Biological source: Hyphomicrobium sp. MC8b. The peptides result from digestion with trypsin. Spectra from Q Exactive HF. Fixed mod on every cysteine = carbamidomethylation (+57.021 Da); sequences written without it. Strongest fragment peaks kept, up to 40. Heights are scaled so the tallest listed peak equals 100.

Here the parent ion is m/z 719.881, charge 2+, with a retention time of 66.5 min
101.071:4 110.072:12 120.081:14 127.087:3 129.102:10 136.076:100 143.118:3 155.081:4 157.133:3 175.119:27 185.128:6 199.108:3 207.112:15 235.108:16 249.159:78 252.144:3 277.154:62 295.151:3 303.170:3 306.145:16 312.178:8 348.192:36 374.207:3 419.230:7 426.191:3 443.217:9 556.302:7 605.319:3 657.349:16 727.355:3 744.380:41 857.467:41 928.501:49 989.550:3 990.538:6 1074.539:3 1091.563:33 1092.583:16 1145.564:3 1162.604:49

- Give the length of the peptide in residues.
  Number of residues: 12.

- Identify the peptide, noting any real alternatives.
  YLAYALSTIMHR, very strong

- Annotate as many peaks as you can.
  136.076 Imm-Y; 249.159 a2; 277.154 b2; 928.501 y8; 1162.604 y10; 744.380 y6; 857.467 y7; 348.192 b3; 1091.563 y9; 175.119 y1; 235.108 internal AY; 657.349 y5; 306.145 internal AYA; 207.112 internal AY-CO; 110.072 Imm-H; 443.217 y3; 312.178 y2; 419.230 internal LAYA; 556.302 y4; 185.128 internal LA; 295.151 y2-NH3; 157.133 internal LA-CO; 1074.539 y9-NH3; 727.355 y6-NH3; 426.191 y3-NH3

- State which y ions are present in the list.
  y1, y2, y3, y4, y5, y6, y7, y8, y9 and y10.

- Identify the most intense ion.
  m/z 136.076 = Imm-Y; the immonium ion of tyrosine.